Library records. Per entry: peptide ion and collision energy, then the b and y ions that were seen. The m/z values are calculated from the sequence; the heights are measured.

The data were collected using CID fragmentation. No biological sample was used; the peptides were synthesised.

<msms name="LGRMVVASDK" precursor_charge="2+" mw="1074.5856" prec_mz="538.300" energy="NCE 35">
<mz>171.113 260.142 262.140 327.214 349.172 364.218 375.197 407.734 420.209 453.247 458.254 465.247 481.758 519.277 557.323 618.346 656.391 727.428 749.386 814.460 905.487 929.487 962.509</mz>
<i>241 306 1994 1423 2403 159 271 1312 3066 745 779 851 1296 3152 2242 751 5981 5825 1548 4555 58 9999 97</i>
<label>"b2" "y5(2+)" "y2" "b3" "y3" "b7(2+)" "y7(2+)" "b8(2+)" "y4" "y8(2+)" "b4" "b9(2+)" "y9(2+)" "y5" "b5" "y6" "b6" "b7" "y7" "b8" "y8" "b9" "y9"</label>
</msms>

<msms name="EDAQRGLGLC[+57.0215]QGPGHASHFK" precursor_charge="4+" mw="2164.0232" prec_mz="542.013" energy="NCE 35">
<mz>173.429 197.108 216.124 242.794 245.077 259.640 294.152 294.181 295.158 316.114 329.151 355.846 363.688 385.693 392.198 409.189 414.204 431.240 440.725 444.173 446.884 465.891 469.236 470.746 503.586 518.272 522.593 526.248 533.265 550.761 574.627 589.309 600.274 613.280 617.313 624.624 640.992 657.295 669.822 673.646 679.334 691.828 698.333 720.338 726.368 754.875 770.379 783.386 783.390 824.386 827.401 861.436 880.442 925.466 936.432 937.464 940.485 1065.522 1100.515</mz>
<i>9 7 9 14 53 18 71 71 10 27 21 160 651 159 30 1835 59 29 534 38 1003 2514 1527 556 226 130 211 145 3369 68 2082 37 26 7001 573 30 756 43 1428 61 112 53 9999 79 32 254 30 338 338 8 20 5 23 25 19 26 10 6 10</i>
<label>"y4(3+)" "y5(3+)" "y3(2+)" "y6(3+)" "b2" "y4(2+)" "y8(3+)" "y2" "y5(2+)" "b3" "b6(2+)" "y10(3+)" "y6(2+)" "b7(2+)" "y7(2+)" "y11(3+)" "b8(2+)" "y3" "y8(2+)" "b4" "y12(3+)" "y13(3+)" "y9(2+)" "b9(2+)" "y14(3+)" "y4" "y15(3+)" "b15(3+)" "y10(2+)" "b10(2+)" "y16(3+)" "y5" "b5" "y11(2+)" "y17(3+)" "b18(3+)" "y18(3+)" "b6" "y12(2+)" "b19(3+)" "y19(3+)" "b13(2+)" "y13(2+)" "b14(2+)" "y6" "y14(2+)" "b7" "y15(2+)" "y7" "b16(2+)" "b8" "y16(2+)" "y8" "y17(2+)" "b18(2+)" "y9" "b9" "y10" "b10"</label>
</msms>

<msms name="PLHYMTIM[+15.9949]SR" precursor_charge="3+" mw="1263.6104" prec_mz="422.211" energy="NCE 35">
<mz>174.605 175.119 205.097 211.144 256.137 261.639 262.151 312.163 321.657 348.203 372.181 377.683 409.186 428.723 459.215 502.241 511.266 522.270 527.744 584.286 623.318 642.307 743.354 754.359 856.439 917.422</mz>
<i>261 261 317 301 739 1213 2009 1910 3164 2046 3525 729 9999 67 874 677 3423 4531 469 569 8393 1667 2416 617 262 77</i>
<label>"b3(2+)" "y1" "y3(2+)" "b2" "b4(2+)" "y4(2+)" "y2" "y5(2+)" "b5(2+)" "b3" "b6(2+)" "y6(2+)" "y3" "b7(2+)" "y7(2+)" "b8(2+)" "b4" "y4" "y8(2+)" "y9(2+)" "y5" "b5" "b6" "y6" "b7" "y7"</label>
</msms>

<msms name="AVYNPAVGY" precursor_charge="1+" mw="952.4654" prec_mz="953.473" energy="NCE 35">
<mz>334.176 338.171 409.208 448.219 506.261 545.272 616.309 620.304 715.377 772.399 783.367 882.436</mz>
<i>13 128 48 341 4536 673 2431 1127 9999 3676 757 9</i>
<label>"b3" "y3" "y4" "b4" "y5" "b5" "b6" "y6" "b7" "b8" "y7" "y8"</label>
</msms>

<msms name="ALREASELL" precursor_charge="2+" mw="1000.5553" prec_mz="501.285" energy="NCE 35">
<mz>185.128 245.186 271.158 314.674 341.230 374.229 379.196 409.224 435.738 461.261 465.766 470.272 532.298 541.309 628.341 661.340 757.384 817.441 870.468 930.525</mz>
<i>82 1197 43 34 759 144 663 85 9999 344 34 209 29 762 504 163 3693 229 3210 1</i>
<label>"b2" "y2" "b5(2+)" "b6(2+)" "b3" "y3" "b7(2+)" "y7(2+)" "b8(2+)" "y4" "y8(2+)" "b4" "y5" "b5" "b6" "y6" "b7" "y7" "b8" "y8"</label>
</msms>

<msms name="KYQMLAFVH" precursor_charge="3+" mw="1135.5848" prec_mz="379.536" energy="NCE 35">
<mz>128.076 156.077 201.610 210.616 237.129 255.145 276.136 292.166 293.671 332.678 359.191 368.197 402.214 420.224 423.221 441.731 473.251 491.265 504.752 551.265 586.335 664.349 717.375 735.386 882.454 981.523</mz>
<i>6 1062 271 125 1280 363 334 101 787 5341 698 3203 3022 1059 62 262 9999 195 530 5917 1012 1033 17 157 2 1</i>
<label>"y2(2+)" "y1" "y3(2+)" "b3(2+)" "y4(2+)" "y2" "b4(2+)" "b2" "y5(2+)" "b5(2+)" "y6(2+)" "b6(2+)" "y3" "b3" "y7(2+)" "b7(2+)" "y4" "b8(2+)" "y8(2+)" "b4" "y5" "b5" "y6" "b6" "b7" "b8"</label>
</msms>

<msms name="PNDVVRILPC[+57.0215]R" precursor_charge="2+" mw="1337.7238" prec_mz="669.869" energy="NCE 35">
<mz>212.103 327.130 335.150 341.188 397.730 407.739 426.198 432.202 454.272 457.274 502.798 506.808 525.267 545.286 564.321 582.813 621.343 658.370 681.368 794.452 814.472 907.536 913.540 1004.589 1012.608 1127.635 1164.619 1241.678</mz>
<i>242 1247 159 252 145 248 640 2539 153 458 86 9999 323 1709 1511 236 620 1737 777 1052 65 3911 106 149 38 45 785 2</i>
<label>"b2" "b3" "y2" "b6(2+)" "b7(2+)" "y6(2+)" "b4" "y3" "b8(2+)" "y7(2+)" "b9(2+)" "y8(2+)" "b5" "y4" "y9(2+)" "b10(2+)" "y10(2+)" "y5" "b6" "b7" "y6" "b8" "y7" "b9" "y8" "y9" "b10" "y10"</label>
</msms>

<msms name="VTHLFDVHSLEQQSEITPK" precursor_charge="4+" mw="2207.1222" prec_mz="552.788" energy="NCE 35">
<mz>173.110 201.123 226.137 244.166 294.174 317.168 337.690 338.182 345.213 346.179 357.184 401.719 426.887 451.266 458.297 465.748 466.240 469.574 475.248 499.263 512.260 530.269 541.271 575.306 584.285 586.628 586.812 587.340 598.335 621.979 624.323 630.328 639.828 670.009 674.372 688.013 698.857 703.692 703.857 713.362 748.391 767.886 802.430 811.402 812.430 875.923 879.439 930.489 932.465 949.489 982.989 1004.510 1031.516 1036.521 1059.532 1149.605 1172.616 1278.648 1406.706</mz>
<i>76 261 161 685 160 44 1233 1233 1388 247 159 956 225 402 3728 266 368 5722 6230 1018 9999 743 5419 613 1618 126 126 4296 196 1337 139 112 3091 356 7206 210 216 2944 2944 6396 448 4606 1651 683 272 1340 105 77 162 49 21 21 5 13 9 19 2 25 5</i>
<label>"y3(2+)" "b2" "b4(2+)" "y2" "y5(2+)" "b8(3+)" "y6(2+)" "b3" "y3" "b9(3+)" "b6(2+)" "y7(2+)" "b11(3+)" "b4" "y4" "y8(2+)" "y12(3+)" "b12(3+)" "b8(2+)" "y13(3+)" "b13(3+)" "y9(2+)" "b14(3+)" "b10(2+)" "b15(3+)" "y15(3+)" "y10(2+)" "y5" "b5" "b16(3+)" "y16(3+)" "y11(2+)" "b11(2+)" "y17(3+)" "y6" "b18(3+)" "y12(2+)" "y18(3+)" "b12(2+)" "b6" "y13(2+)" "b13(2+)" "y7" "b14(2+)" "b7" "b15(2+)" "y15(2+)" "y8" "b16(2+)" "b8" "b17(2+)" "y17(2+)" "b18(2+)" "b9" "y9" "b10" "y10" "b11" "b12"</label>
</msms>

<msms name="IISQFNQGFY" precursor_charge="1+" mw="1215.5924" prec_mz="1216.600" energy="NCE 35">
<mz>386.171 442.266 514.230 589.334 628.273 703.377 775.341 831.436 888.457 903.400 990.432 1035.526 1103.516</mz>
<i>53 348 742 926 2484 1732 3972 5292 3598 1650 7011 9999 179</i>
<label>"y3" "b4" "y4" "b5" "y5" "b6" "y6" "b7" "b8" "y7" "y8" "b9" "y9"</label>
</msms>

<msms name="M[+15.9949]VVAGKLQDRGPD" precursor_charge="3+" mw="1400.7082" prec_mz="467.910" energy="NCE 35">
<mz>134.045 231.098 247.111 280.127 288.119 301.670 344.156 346.180 358.212 417.217 422.241 444.220 474.238 479.755 493.257 528.775 557.805 559.247 578.309 586.316 602.333 627.844 634.843 687.306 715.417 800.390 985.506 1056.543</mz>
<i>13 46 1477 86 46 9 67 1233 22 159 172 179 8 11 1919 4545 48 171 9999 55 48 594 18 104 22 125 5 1</i>
<label>"y1" "y2" "b2" "y5(2+)" "y3" "b6(2+)" "y6(2+)" "b3" "b7(2+)" "b4" "b8(2+)" "y4" "b5" "b9(2+)" "y9(2+)" "y10(2+)" "b10(2+)" "y5" "y11(2+)" "b11(2+)" "b6" "y12(2+)" "b12(2+)" "y6" "b7" "y7" "y9" "y10"</label>
</msms>

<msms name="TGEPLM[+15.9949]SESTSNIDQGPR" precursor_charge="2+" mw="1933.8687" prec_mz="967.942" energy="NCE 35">
<mz>272.172 288.119 329.193 385.172 457.252 498.256 572.279 602.284 645.291 685.363 719.317 732.323 775.859 799.406 824.386 861.366 886.438 888.907 917.418 948.398 987.485 1049.446 1074.517 1136.478 1203.560 1250.521 1290.592 1363.605 1437.627 1478.631 1550.712 1606.690 1647.764 1663.712 1760.764</mz>
<i>46 9 543 25 1717 328 1993 16 649 662 184 223 61 1075 9999 765 1603 361 153 259 1248 347 2632 171 983 245 2649 950 724 873 82 365 174 98 38</i>
<label>"y2" "b3" "y3" "b4" "y4" "b5" "y5" "y11(2+)" "b6" "y6" "y13(2+)" "b7" "y14(2+)" "y7" "y15(2+)" "b8" "y8" "y16(2+)" "y17(2+)" "b9" "y9" "b10" "y10" "b11" "y11" "b12" "y12" "b13" "y13" "b14" "y14" "b15" "y15" "b16" "b17"</label>
</msms>